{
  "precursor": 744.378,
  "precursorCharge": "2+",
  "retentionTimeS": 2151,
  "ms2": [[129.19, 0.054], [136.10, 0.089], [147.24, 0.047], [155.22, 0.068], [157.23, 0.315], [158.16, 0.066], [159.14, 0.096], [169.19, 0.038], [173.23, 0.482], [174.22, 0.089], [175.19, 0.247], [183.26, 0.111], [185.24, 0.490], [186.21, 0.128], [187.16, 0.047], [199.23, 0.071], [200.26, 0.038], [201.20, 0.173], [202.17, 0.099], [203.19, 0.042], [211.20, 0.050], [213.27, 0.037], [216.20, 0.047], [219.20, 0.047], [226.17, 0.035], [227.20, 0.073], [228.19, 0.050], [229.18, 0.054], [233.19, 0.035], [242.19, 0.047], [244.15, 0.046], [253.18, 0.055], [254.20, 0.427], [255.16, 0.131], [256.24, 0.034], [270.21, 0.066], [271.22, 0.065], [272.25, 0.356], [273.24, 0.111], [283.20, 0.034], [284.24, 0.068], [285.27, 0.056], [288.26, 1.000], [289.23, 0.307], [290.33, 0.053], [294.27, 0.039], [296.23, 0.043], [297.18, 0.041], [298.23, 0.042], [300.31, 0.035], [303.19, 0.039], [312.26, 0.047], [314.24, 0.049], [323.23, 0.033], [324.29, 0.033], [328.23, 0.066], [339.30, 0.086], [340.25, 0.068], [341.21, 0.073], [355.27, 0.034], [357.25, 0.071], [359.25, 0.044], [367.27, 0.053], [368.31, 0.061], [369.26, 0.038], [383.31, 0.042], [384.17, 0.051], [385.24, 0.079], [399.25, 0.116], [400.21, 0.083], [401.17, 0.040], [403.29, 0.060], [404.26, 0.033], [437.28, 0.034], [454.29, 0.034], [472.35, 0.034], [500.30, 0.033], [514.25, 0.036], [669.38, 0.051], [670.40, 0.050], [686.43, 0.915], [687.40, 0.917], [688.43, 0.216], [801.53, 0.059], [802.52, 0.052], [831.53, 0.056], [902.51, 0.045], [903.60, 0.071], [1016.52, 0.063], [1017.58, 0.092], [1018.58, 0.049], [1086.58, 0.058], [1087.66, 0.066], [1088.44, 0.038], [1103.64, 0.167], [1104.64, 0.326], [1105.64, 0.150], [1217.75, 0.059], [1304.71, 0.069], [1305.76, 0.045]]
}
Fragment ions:
mz,ion
175.19,y1 +R
288.26,y2 +I
403.29,y3 +D
686.43,y5 +PW
801.53,y6 +D
902.51,y7 +T
1016.52,y8 +N
1103.64,y9 +S
185.24,b2 +LA
272.25,b3 +S
472.35,b5 +IS
687.40,b7 +NT
270.21,y2-18
1086.58,y9-17
254.20,b3-18
367.27,b4-18
454.29,b5-18
157.23,a2
244.15,a3
357.25,a4
159.14,W immonium
688.43,b7 isotope
Candidate sequences:
1. LASISNTDPWDIR, secure, 99%
Elemental formula: C65H102N18O22
Theoretical neutral mass: 1486.7416 Da
Cleavages seen: 10 of 12
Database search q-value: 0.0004
Measured neutral mass: 1486.741 Da
Termini: one end was not made by the enzyme
Order taken from the database: L1-A2, P9-W10

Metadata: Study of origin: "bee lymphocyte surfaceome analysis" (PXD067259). Sample species: Apis mellifera. Experimental condition: material: hemocytes; extract: cell-surface tryptic shaving peptides. For digestion, trypsin was used. Which instrument and fragmentation? Orbitrap Exploris 240 and HCD. Expect fragment mass errors of up to 0.5 m/z.